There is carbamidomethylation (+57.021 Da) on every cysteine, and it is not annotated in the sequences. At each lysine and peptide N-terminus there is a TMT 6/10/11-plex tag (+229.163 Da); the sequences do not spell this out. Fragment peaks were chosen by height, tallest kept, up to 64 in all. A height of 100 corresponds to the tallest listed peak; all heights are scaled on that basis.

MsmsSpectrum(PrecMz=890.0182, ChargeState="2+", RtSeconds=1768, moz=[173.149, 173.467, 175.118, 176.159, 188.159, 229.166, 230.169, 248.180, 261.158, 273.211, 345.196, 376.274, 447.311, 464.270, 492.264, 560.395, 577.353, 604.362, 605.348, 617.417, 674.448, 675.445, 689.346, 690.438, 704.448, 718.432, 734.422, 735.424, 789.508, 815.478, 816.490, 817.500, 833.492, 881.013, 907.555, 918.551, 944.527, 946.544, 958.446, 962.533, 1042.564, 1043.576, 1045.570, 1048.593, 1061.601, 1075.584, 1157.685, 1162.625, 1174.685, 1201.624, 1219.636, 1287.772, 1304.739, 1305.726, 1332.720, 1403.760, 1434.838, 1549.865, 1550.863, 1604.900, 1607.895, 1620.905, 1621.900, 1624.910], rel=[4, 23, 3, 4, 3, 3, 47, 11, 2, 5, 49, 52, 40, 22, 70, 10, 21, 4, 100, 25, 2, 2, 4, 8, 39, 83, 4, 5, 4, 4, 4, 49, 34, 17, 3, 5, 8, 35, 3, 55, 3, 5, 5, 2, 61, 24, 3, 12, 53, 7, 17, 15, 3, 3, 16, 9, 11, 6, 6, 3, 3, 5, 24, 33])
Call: DFIIVEESGIAK (prob. 99%)
Chemical formula: C76[13C]8H137N15[15N]2O24 | Calculated monoisotopic mass: 1778.0231 Da | Precursor error: -0.7 ppm | Share of listed intensity explained: 84% | Backbone bonds with an ion: 11 of 11 | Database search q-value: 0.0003 | Precursor neutral mass: 1778.022 Da | Stretches of unproven order: none
Peak identities:
  230.169 tag ion
  261.158 internal-FI
  345.196 b1
  376.274 y1
  447.311 y2
  464.270 a2
  492.264 b2
  560.395 y3
  577.353 a3
  605.348 b3
  617.417 y4
  690.438 a4
  704.448 y5
  718.432 b4
  789.508 a5
  815.478 y6-H2O
  817.500 b5
  833.492 y6
  881.013 precursor-H2O++
  918.551 a6
  944.527 y7-H2O
  946.544 b6
  962.533 y7
  1061.601 y8
  1075.584 b7
  1162.625 b8
  1174.685 y9
  1201.624 b9-H2O
  1219.636 b9
  1287.772 y10
  1332.720 b10
  1403.760 b11
  1434.838 y11

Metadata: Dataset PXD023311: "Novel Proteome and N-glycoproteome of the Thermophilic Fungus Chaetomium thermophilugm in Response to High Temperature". Derived from Thermochaetoides thermophila. Experimental condition: strain: CGMCC 3.17990; material: mycelium; medium: CCM medium; time: 3 days growth; temperature: 30, 50 and 55 °C mixed in one TMT set; fraction: 13. enzyme=trypsin. Fragment spectra were generated by HCD and measured on Q Exactive Plus.